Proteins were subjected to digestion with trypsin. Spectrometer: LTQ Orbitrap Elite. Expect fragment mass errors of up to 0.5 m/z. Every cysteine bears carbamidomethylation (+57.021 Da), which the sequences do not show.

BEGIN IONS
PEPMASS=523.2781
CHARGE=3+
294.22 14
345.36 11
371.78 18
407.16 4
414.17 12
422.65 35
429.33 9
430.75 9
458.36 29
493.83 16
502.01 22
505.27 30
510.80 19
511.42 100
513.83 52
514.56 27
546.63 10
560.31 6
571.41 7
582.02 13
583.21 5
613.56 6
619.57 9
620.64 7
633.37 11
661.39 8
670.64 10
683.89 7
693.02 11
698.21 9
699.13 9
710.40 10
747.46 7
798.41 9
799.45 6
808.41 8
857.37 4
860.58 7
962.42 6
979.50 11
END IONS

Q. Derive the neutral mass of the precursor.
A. Taking the proton mass 1.00728 off the m/z and then multiplying by 3 gives 1566.812 Da.

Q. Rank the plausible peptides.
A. M(ox)EEAAAGATK(+4)ASSR(+6)R(+6)
Confidence: 99%

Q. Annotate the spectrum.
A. 510.80: y10²⁺; 546.63: y11²⁺ +A; 582.02: y12²⁺ +A; 747.46: b8; 613.56: b13²⁺; 571.41: y5-NH3; 502.01: y10-H2O²⁺; 962.42: b10-H2O